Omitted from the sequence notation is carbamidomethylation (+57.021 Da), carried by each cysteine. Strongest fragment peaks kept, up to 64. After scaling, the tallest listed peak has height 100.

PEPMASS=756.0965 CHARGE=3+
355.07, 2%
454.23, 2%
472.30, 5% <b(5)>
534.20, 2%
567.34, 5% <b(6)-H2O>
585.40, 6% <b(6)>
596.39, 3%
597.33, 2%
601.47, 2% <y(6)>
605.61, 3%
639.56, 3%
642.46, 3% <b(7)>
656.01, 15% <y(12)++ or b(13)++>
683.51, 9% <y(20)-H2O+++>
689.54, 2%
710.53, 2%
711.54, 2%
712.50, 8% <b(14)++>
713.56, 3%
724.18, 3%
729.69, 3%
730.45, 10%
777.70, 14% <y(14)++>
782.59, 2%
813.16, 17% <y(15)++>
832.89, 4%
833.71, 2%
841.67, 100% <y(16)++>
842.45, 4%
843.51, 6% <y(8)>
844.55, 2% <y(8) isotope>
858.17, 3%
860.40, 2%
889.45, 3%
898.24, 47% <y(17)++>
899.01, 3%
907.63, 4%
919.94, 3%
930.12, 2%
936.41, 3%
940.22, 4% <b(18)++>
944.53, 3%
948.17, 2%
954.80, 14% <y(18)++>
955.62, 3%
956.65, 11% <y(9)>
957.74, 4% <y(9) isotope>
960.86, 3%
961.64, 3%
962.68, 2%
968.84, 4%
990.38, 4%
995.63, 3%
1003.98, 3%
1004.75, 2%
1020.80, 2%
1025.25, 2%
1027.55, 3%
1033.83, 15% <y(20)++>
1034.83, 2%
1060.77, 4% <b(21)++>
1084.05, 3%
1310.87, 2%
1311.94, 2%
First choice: VTSALIGASRPEQIVE[Methyl]NVGALK
Chance of being right: 0.60
Alternatives: VTSALIGASRPE[Methyl]QIVENVGALK [0.10]
Positional isomers that this scan does not fully resolve.
Measured neutral mass: 2265.268 Da

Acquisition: The enzyme used for digestion was trypsin. The fragment scans are low resolution (about ±0.5 m/z).